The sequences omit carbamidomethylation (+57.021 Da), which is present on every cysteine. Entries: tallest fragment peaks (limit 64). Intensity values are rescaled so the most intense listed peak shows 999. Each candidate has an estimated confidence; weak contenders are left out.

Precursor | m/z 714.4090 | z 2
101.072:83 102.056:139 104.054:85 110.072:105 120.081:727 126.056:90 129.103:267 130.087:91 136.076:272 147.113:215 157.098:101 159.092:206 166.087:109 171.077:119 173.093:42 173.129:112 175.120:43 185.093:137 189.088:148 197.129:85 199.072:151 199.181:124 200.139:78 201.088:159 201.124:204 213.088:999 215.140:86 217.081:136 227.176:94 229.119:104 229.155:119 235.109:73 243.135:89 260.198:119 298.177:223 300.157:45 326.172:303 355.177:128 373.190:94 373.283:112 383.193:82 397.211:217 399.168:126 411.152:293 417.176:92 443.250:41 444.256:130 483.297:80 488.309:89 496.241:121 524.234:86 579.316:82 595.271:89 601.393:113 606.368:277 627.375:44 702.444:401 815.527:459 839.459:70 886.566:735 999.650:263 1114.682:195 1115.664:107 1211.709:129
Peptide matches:
1) ESPDIALTLDILK | near certain, 99%
Mods: none; Chemical formula: C64H110N14O22; Error: +8.1 ppm; Share of listed intensity explained: 46%; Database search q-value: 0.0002; Observed mass: 1426.803 Da; Stretches of unproven order: E1-S2
Annotation: y8 886.566, y7 815.527, y6 702.444, internal-PDI 326.172, b4-H2O 411.152, y11^2 606.368, y1-H2O 129.103, y9 999.650, internal-PDIA 397.211, y1 147.113, y10 1114.682, b2-H2O 199.072, a2 189.088, a1 102.056, b2 217.081, y2 260.198, y5 601.393, y3 373.283, y1-NH3 130.087, b6-H2O 595.271, y4 488.309, b5-H2O 524.234, internal-DIA 300.157, internal-LTLD 443.250

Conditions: The sample was taken from Nematostella vectensis. The study asks how abiotic stress affects venom (toxin) production in the sea anemone Nematostella vectensis from populations along a latitudinal cline. For proteomics, female polyps from a Massachusetts and a North Carolina population were exposed to a combined stress (heat, salinity, UV) or kept at control conditions, and their proteomes were compared by label-free quantification, with control and stress samples run in pairs and technical triplicates. Sample conditions: material: whole polyps (3 females pooled); strain: North Carolina population; treatment: control (20 °C, normal conditions). Proteins were digested with trypsin. The peptide ions were fragmented by HCD; the mass spectrometer was Q Exactive.